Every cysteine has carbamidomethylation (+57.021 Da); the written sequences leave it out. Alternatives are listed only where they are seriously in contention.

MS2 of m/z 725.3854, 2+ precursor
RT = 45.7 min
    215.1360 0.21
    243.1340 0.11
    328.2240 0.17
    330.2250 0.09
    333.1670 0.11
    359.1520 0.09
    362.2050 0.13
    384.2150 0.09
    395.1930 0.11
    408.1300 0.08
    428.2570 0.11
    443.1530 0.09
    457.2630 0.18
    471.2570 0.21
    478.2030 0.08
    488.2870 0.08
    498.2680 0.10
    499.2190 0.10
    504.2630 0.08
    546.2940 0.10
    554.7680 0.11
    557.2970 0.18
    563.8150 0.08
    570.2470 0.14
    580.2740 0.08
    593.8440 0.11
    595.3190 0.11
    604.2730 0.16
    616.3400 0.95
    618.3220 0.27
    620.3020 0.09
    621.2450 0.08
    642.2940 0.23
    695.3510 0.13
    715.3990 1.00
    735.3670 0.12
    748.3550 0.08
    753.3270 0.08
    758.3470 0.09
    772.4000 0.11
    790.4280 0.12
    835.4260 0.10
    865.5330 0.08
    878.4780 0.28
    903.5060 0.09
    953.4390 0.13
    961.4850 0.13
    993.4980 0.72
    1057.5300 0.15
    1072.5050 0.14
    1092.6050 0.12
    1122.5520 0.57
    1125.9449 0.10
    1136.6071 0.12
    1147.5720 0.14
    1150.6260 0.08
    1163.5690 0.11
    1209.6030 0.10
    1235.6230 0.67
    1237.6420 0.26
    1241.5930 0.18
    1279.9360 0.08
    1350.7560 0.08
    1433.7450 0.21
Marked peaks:
215.1360 → b2
243.1340 → int LE
328.2240 → b3
457.2630 → b4
471.2570 → y4-NH3
488.2870 → y4
616.3400 → y5
618.3220 → y10^2
715.3990 → y6
735.3670 → b6
878.4780 → y7
993.4980 → y8
1122.5520 → y9
1235.6230 → y10
Call: TLLEDYVQAELR (0.99)
PTMs: none | Theoretical neutral mass: 1448.7511 Da | Precursor mass error: +3.5 ppm | Share of listed intensity explained: 49% | Bond coverage: 7 of 11 | Measured neutral mass: 1448.756 Da

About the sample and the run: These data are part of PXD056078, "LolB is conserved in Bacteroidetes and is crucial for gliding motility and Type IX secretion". Taxonomy: Flavobacterium johnsoniae. Proteolytic enzyme: trypsin. MS instrument: timsTOF Pro.